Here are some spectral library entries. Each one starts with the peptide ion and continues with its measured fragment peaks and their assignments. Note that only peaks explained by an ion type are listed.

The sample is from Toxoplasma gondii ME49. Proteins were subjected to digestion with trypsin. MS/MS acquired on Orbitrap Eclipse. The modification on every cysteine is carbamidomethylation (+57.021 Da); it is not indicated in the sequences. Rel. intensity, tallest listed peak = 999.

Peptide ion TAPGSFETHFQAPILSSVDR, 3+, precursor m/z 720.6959
(110.071 m/z, 116) <H immonium>
(120.080 m/z, 150) <F immonium>
(145.097 m/z, 448) <a(2)>
(155.081 m/z, 153) <b(2)-H2O>
(173.092 m/z, 192) <b(2)>
(175.119 m/z, 268) <y(1)>
(242.113 m/z, 146) <int. PGS>
(443.754 m/z, 273) <y(8)++>
(476.246 m/z, 114) <y(4)>
(563.279 m/z, 379) <y(5)>
(663.335 m/z, 329) <y(18)+++>
(663.671 m/z, 547) <y(18)+++ M+1>
(676.365 m/z, 601) <y(6)>
(789.448 m/z, 138) <y(7)>
(886.502 m/z, 999) <y(8)>
(917.462 m/z, 134) <y(16)++>
(917.964 m/z, 224) <y(16)++ M+1>
(945.971 m/z, 356) <y(17)++>
(946.476 m/z, 473) <y(17)++ M+1>
(957.538 m/z, 441) <y(9)>
(994.499 m/z, 496) <y(18)++>
(995.002 m/z, 792) <y(18)++ M+1>
(1085.592 m/z, 245) <y(10)>
(1232.675 m/z, 263) <y(11)>
Certainty: very high

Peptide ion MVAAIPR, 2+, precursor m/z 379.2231
(70.065 m/z, 125) <P immonium>
(72.080 m/z, 301) <V immonium>
(86.096 m/z, 371) <L/I immonium>
(104.052 m/z, 320) <M immonium>
(175.119 m/z, 105) <y(1)>
(203.121 m/z, 723) <a(2)>
(231.116 m/z, 110) <b(2)>
(242.151 m/z, 28) <int. VAA>
(255.145 m/z, 381) <y(2)-NH3>
(272.172 m/z, 168) <y(2)>
(385.254 m/z, 72) <y(3)>
(456.294 m/z, 162) <y(4)>
(527.330 m/z, 999) <y(5)>
(626.398 m/z, 227) <y(6)>
Certainty: very high

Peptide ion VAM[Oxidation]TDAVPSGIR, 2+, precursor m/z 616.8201
(143.117 m/z, 70) <a(2)>
(171.112 m/z, 123) <b(2)>
(175.119 m/z, 51) <y(1)>
(219.080 m/z, 51) <int. AM[Oxidation]>
(249.090 m/z, 63) <int. M[Oxidation]T>
(254.151 m/z, 42) <b(3)-CH4SO>
(318.147 m/z, 129) <b(3)>
(432.258 m/z, 45) <y(4)>
(435.156 m/z, 90) <int. AM[Oxidation]TD>
(512.283 m/z, 51) <y(5)-NH3>
(516.214 m/z, 52) <b(5)-H2O>
(522.761 m/z, 85) <y(10)-H2O++>
(529.310 m/z, 999) <y(5)>
(534.219 m/z, 47) <b(5)>
(558.279 m/z, 58) <y(11)-H2O++>
(584.820 m/z, 44) <precursor-CH4SO++>
(587.249 m/z, 49) <b(6)-H2O>
(605.264 m/z, 69) <b(6)>
(628.379 m/z, 245) <y(6)>
(699.415 m/z, 386) <y(7)>
(814.442 m/z, 390) <y(8)>
(897.480 m/z, 47) <y(9)-H2O>
(915.490 m/z, 753) <y(9)>
(998.526 m/z, 94) <y(10)-CH4SO>
(1062.523 m/z, 101) <y(10)>
(1133.553 m/z, 40) <y(11)>
Certainty: very high

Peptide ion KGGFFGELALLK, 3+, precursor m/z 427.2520
(102.055 m/z, 165) <E immonium>
(120.080 m/z, 999) <F immonium>
(129.102 m/z, 183) <y(1)-H2O>
(130.086 m/z, 117) <y(1)-NH3>
(147.113 m/z, 250) <y(1)>
(157.133 m/z, 125) <int. LA-CO>
(159.076 m/z, 42) <int. GE-CO>
(185.128 m/z, 211) <int. LA>
(187.071 m/z, 106) <int. GE>
(242.186 m/z, 49) <y(2)-H2O>
(260.197 m/z, 390) <y(2)>
(262.119 m/z, 71) <int. GGF>
(298.213 m/z, 170) <int. LAL>
(300.158 m/z, 64) <int. GEL>
(314.172 m/z, 46) <int. ELA>
(362.219 m/z, 130) <a(4)>
(371.193 m/z, 63) <int. GELA>
(373.282 m/z, 201) <y(3)>
(390.215 m/z, 482) <b(4)>
(444.320 m/z, 411) <y(4)>
(509.288 m/z, 97) <a(5)>
(537.284 m/z, 101) <b(5)>
(557.404 m/z, 256) <y(5)>
(566.309 m/z, 56) <a(6)>
(576.294 m/z, 65) <b(6)-H2O>
(594.305 m/z, 179) <b(6)>
(686.446 m/z, 50) <y(6)>
(695.352 m/z, 53) <a(7)>
(705.335 m/z, 42) <b(7)-H2O>
(723.348 m/z, 260) <b(7)>
(725.455 m/z, 54) <y(7)-H2O>
(743.469 m/z, 121) <y(7)>
(836.429 m/z, 38) <b(8)>
Certainty: very high

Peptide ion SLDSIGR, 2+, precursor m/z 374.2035
(86.096 m/z, 358) <L/I immonium>
(112.087 m/z, 20) <R-NH3 immonium>
(158.093 m/z, 48) <y(1)-NH3>
(173.129 m/z, 999) <a(2)>
(175.071 m/z, 12) <int. DS-CO>
(175.119 m/z, 105) <y(1)>
(201.123 m/z, 103) <b(2)>
(203.066 m/z, 24) <int. DS>
(215.114 m/z, 81) <y(2)-NH3>
(229.119 m/z, 16) <int. LD>
(232.141 m/z, 57) <y(2)>
(298.140 m/z, 36) <b(3)-H2O>
(316.151 m/z, 24) <b(3)>
(328.198 m/z, 27) <y(3)-NH3>
(345.225 m/z, 46) <y(3)>
(414.246 m/z, 12) <y(4)-H2O>
(415.232 m/z, 11) <y(4)-NH3>
(432.257 m/z, 364) <y(4)>
(529.274 m/z, 66) <y(5)-H2O>
(530.257 m/z, 33) <y(5)-NH3>
(547.284 m/z, 685) <y(5)>
(660.367 m/z, 23) <y(6)>
Certainty: very high

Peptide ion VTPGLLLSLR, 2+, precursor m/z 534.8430
(86.096 m/z, 203) <L/I immonium>
(155.081 m/z, 239) <int. PG>
(173.128 m/z, 240) <a(2)>
(175.118 m/z, 107) <y(1)>
(201.122 m/z, 186) <b(2)>
(268.165 m/z, 217) <int. PGL>
(375.235 m/z, 189) <y(3)>
(381.248 m/z, 82) <int. PGLL>
(434.784 m/z, 999) <y(8)++>
(485.309 m/z, 62) <y(9)++>
(488.319 m/z, 348) <y(4)>
(526.335 m/z, 154) <precursor-NH3++>
(601.403 m/z, 407) <y(5)>
(714.488 m/z, 227) <y(6)>
(771.510 m/z, 592) <y(7)>
(868.563 m/z, 995) <y(8)>
Certainty: very high